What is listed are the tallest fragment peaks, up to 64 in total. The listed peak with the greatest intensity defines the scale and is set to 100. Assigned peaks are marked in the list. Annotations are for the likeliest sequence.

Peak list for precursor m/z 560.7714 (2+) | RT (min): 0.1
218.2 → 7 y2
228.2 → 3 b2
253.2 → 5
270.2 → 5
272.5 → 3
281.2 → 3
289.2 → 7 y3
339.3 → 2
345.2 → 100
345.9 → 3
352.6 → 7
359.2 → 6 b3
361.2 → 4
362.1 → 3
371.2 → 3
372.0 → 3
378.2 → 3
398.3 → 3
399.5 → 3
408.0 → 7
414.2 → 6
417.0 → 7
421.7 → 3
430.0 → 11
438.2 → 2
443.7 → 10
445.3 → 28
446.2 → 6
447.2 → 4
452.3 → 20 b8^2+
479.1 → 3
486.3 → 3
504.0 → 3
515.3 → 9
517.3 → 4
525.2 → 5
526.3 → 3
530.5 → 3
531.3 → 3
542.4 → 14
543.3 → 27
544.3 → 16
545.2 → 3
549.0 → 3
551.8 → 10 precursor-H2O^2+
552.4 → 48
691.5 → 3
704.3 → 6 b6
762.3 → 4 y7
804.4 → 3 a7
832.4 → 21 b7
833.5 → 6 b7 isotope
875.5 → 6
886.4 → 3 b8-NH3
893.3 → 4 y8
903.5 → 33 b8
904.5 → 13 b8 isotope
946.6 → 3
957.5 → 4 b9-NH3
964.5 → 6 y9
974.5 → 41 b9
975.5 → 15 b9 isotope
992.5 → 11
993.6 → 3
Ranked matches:
1. RAMANC(cam)QAAK: confident
Calculated mass: 1119.5277 Da
Error: +0.5 ppm
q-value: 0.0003
Order not fixed by the main ion series: A4-C6

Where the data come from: The sample originates from Homo sapiens. Conditions of this sample: method: Orbitrap Fusion Lumos, trypsin digest, CID. Protein digestion was performed with trypsin. Ions fragmented via CID. The fragment scans are low resolution (about ±0.5 m/z).